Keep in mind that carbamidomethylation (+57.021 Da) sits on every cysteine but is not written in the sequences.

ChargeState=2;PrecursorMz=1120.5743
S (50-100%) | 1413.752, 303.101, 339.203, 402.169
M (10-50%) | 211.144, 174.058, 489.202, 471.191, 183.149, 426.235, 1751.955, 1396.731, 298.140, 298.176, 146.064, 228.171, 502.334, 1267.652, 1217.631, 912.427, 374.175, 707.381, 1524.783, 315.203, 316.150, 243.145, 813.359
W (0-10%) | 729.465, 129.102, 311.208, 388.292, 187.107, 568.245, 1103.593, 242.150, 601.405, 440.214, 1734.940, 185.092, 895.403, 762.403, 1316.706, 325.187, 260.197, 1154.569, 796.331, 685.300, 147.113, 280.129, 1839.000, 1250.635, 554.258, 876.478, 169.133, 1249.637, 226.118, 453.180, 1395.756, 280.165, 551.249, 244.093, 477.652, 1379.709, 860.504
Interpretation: [+42.0106]-MEVSPLQPVNENMQVNKIK
Estimated confidence: 99%
Modified residues: acetylation on the N-terminus
Molecular formula: C96H162N26O31S2
Backbone bonds with an ion: 15 of 18
From protein: DNA topoisomerase 2-alpha (TOP2A, P11388)
Location: 1-19
Protein's organism: Homo sapiens
Marked peaks:
mz,ion
1413.752,y_12
303.101,b_2
339.203,internal PLQ
402.169,b_3
211.144,internal PL
174.058,b_1
489.202,b_4
471.191,b_4-H2O
183.149,internal PL-CO
426.235,internal SPLQ
1751.955,y_15
1396.731,y_12-NH3
298.140,internal EVS-H2O
298.176,internal SPL
146.064,a_1
502.334,y_4
1217.631,y_10
374.175,a_3
707.381,y_12²⁺
1524.783,y_13-NH3
316.150,internal EVS
243.145,internal NK
729.465,y_6
129.102,y_1-H2O
388.292,y_3
187.107,internal VS
568.245,b_5-H2O
1103.593,y_9
242.150,internal LQ
601.405,y_5
440.214,internal PVNE
185.092,internal SP
762.403,y_13-H2O²⁺
1316.706,y_11
325.187,internal QPV
260.197,y_2
685.300,internal PVNENM
147.113,y_1
554.258,internal PVNEN
876.478,y_15²⁺
226.118,internal QP
280.165,internal SPL-H2O
244.093,internal NE
860.504,y_7

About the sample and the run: Biological source: Homo sapiens. Sample conditions: clinical group: histologically normal; time: fetal; material: ovary; extract: basic reversed-phase peptide fractionation; method: basic reversed-phase fractionation, LTQ Orbitrap Elite; fraction: 24. Peptides were produced with trypsin as the protease. MS/MS fragmentation: HCD.